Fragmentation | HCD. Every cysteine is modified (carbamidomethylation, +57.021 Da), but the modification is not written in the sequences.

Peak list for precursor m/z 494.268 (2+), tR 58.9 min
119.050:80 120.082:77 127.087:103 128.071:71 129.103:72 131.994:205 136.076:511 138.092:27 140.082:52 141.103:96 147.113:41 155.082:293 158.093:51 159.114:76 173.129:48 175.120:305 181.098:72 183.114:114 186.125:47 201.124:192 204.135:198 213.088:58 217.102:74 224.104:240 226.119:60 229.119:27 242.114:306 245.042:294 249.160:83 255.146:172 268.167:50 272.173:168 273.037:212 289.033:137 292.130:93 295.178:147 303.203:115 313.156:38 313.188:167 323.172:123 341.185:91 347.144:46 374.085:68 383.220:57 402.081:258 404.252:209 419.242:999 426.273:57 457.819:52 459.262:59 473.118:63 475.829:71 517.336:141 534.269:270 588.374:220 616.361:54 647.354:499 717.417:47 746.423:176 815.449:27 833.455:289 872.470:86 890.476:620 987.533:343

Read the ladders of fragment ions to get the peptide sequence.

Given a precursor m/z of 494.268 and a charge of 2+, the neutral mass equals 986.521 Da.

For the y series, read from the C-terminus and start from water plus a proton (19.018):
y1 175.120: +156.102 = R
y2 272.173: +97.053 = P
y3 419.242: +147.069 = F
y4 534.269: +115.027 = D
y5 647.354: +113.085 = L/I
y6 746.423: +99.069 = V
y7 833.455: +87.032 = S
y8 890.476: +57.021 = G
Between the last y ion and the whole peptide (MH+): 97.05 = P

Series: b; read from: N-terminus; start: a proton (1.007):
b2 155.082: +154.075 = a mass that would fit G + P
b3 242.114: +87.032 = S
b4 341.185: +99.071 = V

The matching peptide is PGSVLDFPR; 986.519 Da is its calculated mass. The mass differences alone cannot distinguish L from I.

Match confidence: 99%
Peak annotations: 120.082 is immonium F | 127.087 is a2+ | 155.082 is b2+ | 158.093 is y1-NH3+ | 175.120 is y1+ | 201.124 is int LD-CO | 224.104 is b3-H2O+ | 229.119 is int LD | 242.114 is b3+ | 255.146 is y2-NH3+ | 272.173 is y2+ | 313.188 is a4+ | 323.172 is b4-H2O+ | 341.185 is b4+ | 419.242 is y3+ | 534.269 is y4+ | 647.354 is y5+ | 746.423 is y6+ | 815.449 is y7-H2O+ | 833.455 is y7+ | 872.470 is y8-H2O+ | 890.476 is y8+ | 987.533 is prec+